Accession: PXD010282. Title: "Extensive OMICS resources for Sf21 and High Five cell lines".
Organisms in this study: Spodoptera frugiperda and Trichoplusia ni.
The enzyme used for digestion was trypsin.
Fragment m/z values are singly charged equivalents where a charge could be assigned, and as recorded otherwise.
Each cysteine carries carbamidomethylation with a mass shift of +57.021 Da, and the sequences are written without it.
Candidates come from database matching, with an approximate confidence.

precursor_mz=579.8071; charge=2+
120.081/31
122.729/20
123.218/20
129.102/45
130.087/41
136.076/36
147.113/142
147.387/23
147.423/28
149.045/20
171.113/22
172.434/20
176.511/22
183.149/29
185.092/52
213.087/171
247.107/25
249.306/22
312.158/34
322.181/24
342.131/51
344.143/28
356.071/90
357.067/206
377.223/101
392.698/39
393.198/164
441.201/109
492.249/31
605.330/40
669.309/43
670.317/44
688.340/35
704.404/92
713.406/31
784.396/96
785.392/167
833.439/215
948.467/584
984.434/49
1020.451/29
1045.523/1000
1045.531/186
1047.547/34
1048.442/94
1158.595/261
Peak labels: y1-H2O 129.10, y1-NH3 130.09, y1 147.11, a2 183.15, int PD-CO 185.09, int PD 213.09, int PDE 342.13, int DEV 344.14, y3 377.22, int PDEV 441.20, y4 492.25, y5 605.33, int PDEVID 669.31, y6 704.40, y7 833.44, y8 948.47, y9 1045.52
Ranked matches:
- IPDEVIDMVK (99%)
Mods: none
Chemical formula: C51H87N11O17S
Explained intensity: 60%
Bond coverage: 8 of 9
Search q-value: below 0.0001
Measured neutral mass: 1157.600 Da
Order taken from the database: M8-V9